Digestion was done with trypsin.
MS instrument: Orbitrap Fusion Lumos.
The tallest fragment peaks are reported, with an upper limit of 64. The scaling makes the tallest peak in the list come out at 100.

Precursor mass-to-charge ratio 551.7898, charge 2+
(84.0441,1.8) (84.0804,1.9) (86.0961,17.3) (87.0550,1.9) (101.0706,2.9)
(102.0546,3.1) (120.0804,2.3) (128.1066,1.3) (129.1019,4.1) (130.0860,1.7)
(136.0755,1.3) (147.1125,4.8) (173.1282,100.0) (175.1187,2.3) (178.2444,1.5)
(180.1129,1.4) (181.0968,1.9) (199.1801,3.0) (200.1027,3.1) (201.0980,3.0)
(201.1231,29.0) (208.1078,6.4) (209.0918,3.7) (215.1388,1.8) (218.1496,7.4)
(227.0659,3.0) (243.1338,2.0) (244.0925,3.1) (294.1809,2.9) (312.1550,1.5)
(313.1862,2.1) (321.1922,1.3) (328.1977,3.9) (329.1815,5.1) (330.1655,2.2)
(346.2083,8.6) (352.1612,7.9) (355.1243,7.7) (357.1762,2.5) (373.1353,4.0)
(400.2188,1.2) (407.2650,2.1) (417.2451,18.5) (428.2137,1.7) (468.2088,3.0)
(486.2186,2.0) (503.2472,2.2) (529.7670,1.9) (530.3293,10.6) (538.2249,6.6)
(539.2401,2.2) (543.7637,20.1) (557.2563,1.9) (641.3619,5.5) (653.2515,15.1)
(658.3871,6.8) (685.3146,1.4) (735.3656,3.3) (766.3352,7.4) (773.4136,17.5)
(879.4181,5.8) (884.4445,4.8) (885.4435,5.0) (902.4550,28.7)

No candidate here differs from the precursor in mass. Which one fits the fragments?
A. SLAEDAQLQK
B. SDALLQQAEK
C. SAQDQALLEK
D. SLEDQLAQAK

D. Totals of matched b and y ions: 4 for A, 1 for B, 1 for C and 10 for D.

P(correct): 99%
Peak identities:
173.1282	a2+
201.1231	b2+
902.4550	y8+
417.2451	y4+
773.4136	y7+
86.0961	imm. L/I
530.3293	y5+
346.2083	y3+
355.1243	int. EDQ-H2O
218.1496	y2+
658.3871	y6+
641.3619	y6-NH3+
329.1815	y3-NH3+
885.4435	y8-H2O+ iso1
884.4445	y8-H2O+
147.1125	y1+
129.1019	y1-H2O+
373.1353	int. EDQ
328.1977	y3-H2O+
102.0546	imm. E
244.0925	int. DQ
200.1027	int. AQ
101.0706	imm. Q
357.1762	int. DQL
330.1655	b3+
313.1862	int. QLA
243.1338	int. LE
486.2186	int. LEDQ
84.0804	imm. K-NH3
84.0441	imm. E-H2O
215.1388	int. LE-CO
130.0860	y1-NH3+
428.2137	int. DQLA
312.1550	b3-H2O+
400.2188	y4-NH3+